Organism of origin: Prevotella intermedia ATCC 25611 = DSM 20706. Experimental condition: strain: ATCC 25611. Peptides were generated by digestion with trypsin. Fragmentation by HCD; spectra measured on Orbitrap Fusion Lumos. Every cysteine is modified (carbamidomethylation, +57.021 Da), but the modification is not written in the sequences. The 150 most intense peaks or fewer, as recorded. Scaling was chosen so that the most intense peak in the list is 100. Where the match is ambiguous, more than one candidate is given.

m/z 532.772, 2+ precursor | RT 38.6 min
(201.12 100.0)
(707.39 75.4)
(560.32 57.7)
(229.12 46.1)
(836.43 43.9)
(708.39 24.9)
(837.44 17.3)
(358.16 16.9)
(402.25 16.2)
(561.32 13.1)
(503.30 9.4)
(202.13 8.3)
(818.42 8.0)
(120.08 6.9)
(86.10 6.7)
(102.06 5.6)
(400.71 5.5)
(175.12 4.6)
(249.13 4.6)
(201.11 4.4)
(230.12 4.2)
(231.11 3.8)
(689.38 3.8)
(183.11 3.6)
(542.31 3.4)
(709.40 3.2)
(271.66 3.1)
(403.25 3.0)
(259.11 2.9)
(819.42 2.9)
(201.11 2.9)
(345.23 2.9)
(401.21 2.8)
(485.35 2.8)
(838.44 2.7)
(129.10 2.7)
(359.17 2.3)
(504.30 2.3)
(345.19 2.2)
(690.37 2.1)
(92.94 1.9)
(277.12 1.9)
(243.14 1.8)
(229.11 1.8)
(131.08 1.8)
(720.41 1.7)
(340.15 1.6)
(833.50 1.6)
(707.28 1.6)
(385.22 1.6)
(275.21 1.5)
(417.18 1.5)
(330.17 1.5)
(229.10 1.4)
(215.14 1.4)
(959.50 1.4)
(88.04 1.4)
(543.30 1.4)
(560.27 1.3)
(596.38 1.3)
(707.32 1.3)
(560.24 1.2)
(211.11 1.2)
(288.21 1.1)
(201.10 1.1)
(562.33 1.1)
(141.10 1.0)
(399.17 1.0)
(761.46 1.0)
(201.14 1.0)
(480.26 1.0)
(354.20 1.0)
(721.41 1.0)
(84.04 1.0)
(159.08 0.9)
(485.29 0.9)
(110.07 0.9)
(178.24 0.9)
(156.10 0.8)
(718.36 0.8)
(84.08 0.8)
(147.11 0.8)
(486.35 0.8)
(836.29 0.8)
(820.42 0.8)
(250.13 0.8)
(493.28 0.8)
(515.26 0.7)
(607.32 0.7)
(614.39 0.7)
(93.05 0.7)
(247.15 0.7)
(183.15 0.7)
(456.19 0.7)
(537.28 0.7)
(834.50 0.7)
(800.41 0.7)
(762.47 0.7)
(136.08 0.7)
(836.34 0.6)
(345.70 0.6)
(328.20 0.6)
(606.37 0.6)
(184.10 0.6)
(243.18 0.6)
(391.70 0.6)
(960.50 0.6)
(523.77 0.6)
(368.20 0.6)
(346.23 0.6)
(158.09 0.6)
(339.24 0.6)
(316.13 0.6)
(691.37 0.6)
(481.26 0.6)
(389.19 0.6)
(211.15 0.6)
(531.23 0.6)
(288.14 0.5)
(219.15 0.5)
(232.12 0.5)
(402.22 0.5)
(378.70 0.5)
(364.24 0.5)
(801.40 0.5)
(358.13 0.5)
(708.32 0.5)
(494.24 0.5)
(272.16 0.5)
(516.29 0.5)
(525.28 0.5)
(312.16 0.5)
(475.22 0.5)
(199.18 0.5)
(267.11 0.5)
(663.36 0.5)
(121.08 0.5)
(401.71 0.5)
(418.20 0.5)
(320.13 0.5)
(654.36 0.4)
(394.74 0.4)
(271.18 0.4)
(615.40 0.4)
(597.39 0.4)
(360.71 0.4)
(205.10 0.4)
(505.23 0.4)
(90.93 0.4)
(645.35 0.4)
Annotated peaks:
| m/z | ion |
|---|---|
| 175.12 | y1 +R |
| 288.21 | y2 +L |
| 345.23 | y3 +G |
| 402.25 | y4 +G |
| 503.30 | y5 +T |
| 560.32 | y6 +G |
| 707.39 | y7 +F |
| 354.20 | y7++ |
| 836.43 | y8 +E |
| 229.12 | b2 +DL |
| 358.16 | b3 +E |
| 505.23 | b4 +F |
| 158.09 | y1-NH3 |
| 271.18 | y2-NH3 |
| 328.20 | y3-NH3 |
| 385.22 | y4-NH3 |
| 485.29 | y5-H2O |
| 542.31 | y6-H2O |
| 543.30 | y6-NH3 |
| 271.66 | y6-H2O++ |
| 689.38 | y7-H2O |
| 345.19 | y7-H2O++ |
| 818.42 | y8-H2O |
| 211.11 | b2-H2O |
| 340.15 | b3-H2O |
| 88.04 | a1 |
| 201.12 | a2 |
| 330.17 | a3 |
| 523.77 | parent-H2O++ |
| 131.08 | internal GT-CO |
| 159.08 | internal GT |
| 205.10 | internal FG |
| 215.14 | internal LE-CO |
| 243.14 | internal LE |
| 249.13 | internal EF-CO |
| 259.11 | internal EF-H2O |
| 277.12 | internal EF |
| 84.04 | imm. E-H2O |
| 86.10 | imm. L/I |
| 102.06 | imm. E |
| 120.08 | imm. F |
| 121.08 | imm. F iso1 |
| 202.13 | a2 iso1 |
| 230.12 | b2 iso1 |
| 250.13 | internal EF-CO iso1 |
| 272.16 | y6-H2O++ iso1 |
| 345.70 | y7-H2O++ iso1 |
| 346.23 | y3 iso1 |
| 359.17 | b3 iso1 |
| 403.25 | y4 iso1 |
| 504.30 | y5 iso1 |
| 561.32 | y6 iso1 |
| 562.33 | y6 iso2 |
| 708.39 | y7 iso1 |
| 709.40 | y7 iso2 |
| 819.42 | y8-H2O iso1 |
| 820.42 | y8-H2O iso2 |
| 837.44 | y8 iso1 |
| 838.44 | y8 iso2 |
Best match: DLEFGTGGLR (99%)
Modifications: none
Elemental formula: C46H73N13O16
Calculated monoisotopic mass: 1063.5298 Da
Cleavages seen: 8 of 9
Apparently also in the isolation window: LLHELNLFEPIKK [z=3] - y1 147.11, y2 275.21, b3 364.24, y4 485.35, b4 493.28, b5 606.37, y5 614.39, b6 720.41, y6 761.46, b7 833.50